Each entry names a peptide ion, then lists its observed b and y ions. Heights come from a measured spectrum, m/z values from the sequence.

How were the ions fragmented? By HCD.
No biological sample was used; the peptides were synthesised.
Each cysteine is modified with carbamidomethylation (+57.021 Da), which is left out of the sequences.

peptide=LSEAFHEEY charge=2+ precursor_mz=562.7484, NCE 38
[182.081,0.650] [y1]
[201.123,0.470] [b2]
[311.124,0.010] [y2]
[330.166,0.030] [b3]
[401.203,0.030] [b4]
[440.166,0.020] [y3]
[577.225,1.000] [y4]
[685.330,0.050] [b6]
[724.294,0.190] [y5]
[795.331,0.160] [y6]
[814.373,0.040] [b7]
[924.373,0.080] [y7]
[1011.405,0.260] [y8]

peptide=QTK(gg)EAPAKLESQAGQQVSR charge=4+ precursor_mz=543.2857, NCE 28
[175.119,0.120] [y1]
[245.143,0.040] [y4++]
[262.151,0.380] [y2]
[309.172,0.080] [y5++]
[336.669,0.100] [b5++]
[337.683,0.080] [y6++]
[361.219,0.600] [y3]
[373.201,0.080] [y7++]
[472.251,0.130] [b3]
[489.278,1.000] [y4]
[499.595,0.120] [b13+++]
[518.602,0.050] [b14+++]
[605.825,0.080] [b10++]
[617.337,0.350] [y5]
[649.341,0.300] [b11++]
[672.331,0.150] [b5]
[674.358,0.730] [y6]
[713.370,0.340] [b12++]
[745.395,0.350] [y7]
[748.889,0.130] [b13++]
[749.902,0.160] [y14++]
[769.384,0.080] [b6]
[777.400,0.130] [b14++]
[841.429,0.160] [b15++]

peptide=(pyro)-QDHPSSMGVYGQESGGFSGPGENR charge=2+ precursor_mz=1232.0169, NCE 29
[175.119,0.230] [y1]
[289.162,0.160] [y2]
[364.125,0.400] [b3]
[548.210,0.130] [b5]
[572.279,0.130] [y5]
[629.300,0.130] [y6]
[635.242,0.100] [b6]
[716.332,0.230] [y7]
[766.282,0.100] [b7]
[823.304,0.130] [b8]
[922.372,0.380] [b9]
[977.444,0.170] [y10]
[1050.458,1.000] [y21++]
[1064.476,0.230] [y11]
[1085.436,0.240] [b10]
[1193.518,0.240] [y12]
[1270.516,0.100] [b12]
[1378.598,0.450] [y14]
[1399.558,0.130] [b13]
[1541.661,0.540] [y15]
[1697.751,0.300] [y17]